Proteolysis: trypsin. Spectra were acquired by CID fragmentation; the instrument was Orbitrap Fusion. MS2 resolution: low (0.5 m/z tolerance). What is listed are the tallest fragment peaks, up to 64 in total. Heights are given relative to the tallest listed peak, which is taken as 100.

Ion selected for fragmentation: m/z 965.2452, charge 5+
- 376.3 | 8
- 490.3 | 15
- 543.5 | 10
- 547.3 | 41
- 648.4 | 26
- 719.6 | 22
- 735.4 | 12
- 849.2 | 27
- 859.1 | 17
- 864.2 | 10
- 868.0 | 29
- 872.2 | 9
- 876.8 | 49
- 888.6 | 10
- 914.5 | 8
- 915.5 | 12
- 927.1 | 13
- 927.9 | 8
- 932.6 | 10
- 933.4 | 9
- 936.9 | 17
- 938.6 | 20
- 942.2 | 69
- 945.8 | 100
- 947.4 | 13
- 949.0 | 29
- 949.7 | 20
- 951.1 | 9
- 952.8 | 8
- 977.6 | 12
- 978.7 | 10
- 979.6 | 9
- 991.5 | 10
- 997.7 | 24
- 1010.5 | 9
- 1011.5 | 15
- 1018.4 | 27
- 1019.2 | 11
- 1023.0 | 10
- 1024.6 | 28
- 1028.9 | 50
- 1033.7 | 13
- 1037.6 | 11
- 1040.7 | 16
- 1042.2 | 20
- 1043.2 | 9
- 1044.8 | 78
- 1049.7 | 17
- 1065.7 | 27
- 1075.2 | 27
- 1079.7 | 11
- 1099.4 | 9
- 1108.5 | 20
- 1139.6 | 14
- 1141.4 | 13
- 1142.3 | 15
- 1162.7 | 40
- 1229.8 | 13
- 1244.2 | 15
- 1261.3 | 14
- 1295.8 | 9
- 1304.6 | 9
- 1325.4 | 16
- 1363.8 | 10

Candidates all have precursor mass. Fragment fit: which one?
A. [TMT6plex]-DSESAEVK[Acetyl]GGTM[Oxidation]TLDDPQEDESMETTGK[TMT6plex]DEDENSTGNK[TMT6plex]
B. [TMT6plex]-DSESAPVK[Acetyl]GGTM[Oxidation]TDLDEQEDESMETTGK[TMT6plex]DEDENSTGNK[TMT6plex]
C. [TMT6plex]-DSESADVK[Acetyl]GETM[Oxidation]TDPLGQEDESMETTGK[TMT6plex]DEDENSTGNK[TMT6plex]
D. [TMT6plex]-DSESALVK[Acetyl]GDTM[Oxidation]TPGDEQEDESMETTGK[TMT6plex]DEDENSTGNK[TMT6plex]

It's B: [TMT6plex]-DSESAPVK[Acetyl]GGTM[Oxidation]TDLDEQEDESMETTGK[TMT6plex]DEDENSTGNK[TMT6plex]. How many b and y ions match? 21 for A, 24 for B, 22 for C and 21 for D.

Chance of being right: 0.85
Other candidates: [TMT6plex]-DSESAPVK[Acetyl]GGTMTDLDEQEDESM[Oxidation]ETTGK[TMT6plex]DEDENSTGNK[TMT6plex] [0.15]
Peak annotations under the best match: 376.3 is y_1+ | 490.3 is y_2+ | 547.3 is y_3+ | 648.4 is y_4+ or b_4+ | 735.4 is y_5+ | 876.8 is y_12++ | 915.5 is b_7+ | 927.1 is y_13++ | 1042.2 is y_15++ | 1075.2 is b_18++ | 1139.6 is b_19++ | 1162.7 is b_28+++